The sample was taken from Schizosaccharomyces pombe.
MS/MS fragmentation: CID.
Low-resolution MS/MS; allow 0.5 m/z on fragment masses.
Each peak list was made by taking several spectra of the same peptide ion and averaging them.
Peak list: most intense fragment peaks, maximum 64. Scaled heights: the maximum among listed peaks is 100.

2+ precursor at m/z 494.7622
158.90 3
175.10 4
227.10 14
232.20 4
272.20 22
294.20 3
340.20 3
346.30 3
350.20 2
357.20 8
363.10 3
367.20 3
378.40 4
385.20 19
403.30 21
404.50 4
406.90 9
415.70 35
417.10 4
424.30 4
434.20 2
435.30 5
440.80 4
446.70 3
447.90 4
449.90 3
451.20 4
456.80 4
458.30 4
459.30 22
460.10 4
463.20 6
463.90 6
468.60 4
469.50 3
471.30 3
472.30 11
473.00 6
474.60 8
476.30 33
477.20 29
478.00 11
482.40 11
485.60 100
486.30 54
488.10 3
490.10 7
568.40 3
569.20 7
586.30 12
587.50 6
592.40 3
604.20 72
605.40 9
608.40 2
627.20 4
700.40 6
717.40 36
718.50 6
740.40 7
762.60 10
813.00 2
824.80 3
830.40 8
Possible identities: {"SALLNSGNGR": "very high, 99%"}
Modifications: none; Molecular formula: C39H69N15O15; Calculated mass: 987.5098 Da; Matched intensity: 57%; Bonds covered: 7 of 9; Protein match: mRNA 3'-end-processing protein yth1 (yth1, Q9UTD1); Protein positions: 34-43; Order not shown by the fragments: S1-A2, N5-S6
Fragment matches:
158.90 3 b2
175.10 4 y1
227.10 14 unknown
232.20 4 y2
272.20 22 b3
294.20 3 unknown
340.20 3 unknown
346.30 3 y3
350.20 2 unknown
357.20 8 a4
363.10 3 unknown
367.20 3 b4-H2O
378.40 4 unknown
385.20 19 b4
403.30 21 y4
404.50 4 unknown
406.90 9 y8-H2O 2+
415.70 35 y8 2+
417.10 4 unknown
424.30 4 unknown
434.20 2 unknown
435.30 5 unknown
440.80 4 unknown
446.70 3 unknown
447.90 4 unknown
449.90 3 unknown
451.20 4 unknown
456.80 4 unknown
458.30 4 unknown
459.30 22 unknown
460.10 4 unknown
463.20 6 unknown
463.90 6 unknown
468.60 4 unknown
469.50 3 unknown
471.30 3 unknown
472.30 11 y5-H2O
473.00 6 unknown
474.60 8 unknown
476.30 33 unknown
477.20 29 unknown
478.00 11 unknown
482.40 11 b5-NH3
485.60 100 parent-H2O 2+
486.30 54 unknown
488.10 3 unknown
490.10 7 unknown
568.40 3 b6-H2O
569.20 7 b6-NH3
586.30 12 b6
587.50 6 unknown
592.40 3 unknown
604.20 72 y6
605.40 9 unknown
608.40 2 unknown
627.20 4 unknown
700.40 6 y7-NH3
717.40 36 y7
718.50 6 y7 13C
740.40 7 b8-NH3
762.60 10 unknown
813.00 2 unknown
824.80 3 unknown
830.40 8 y8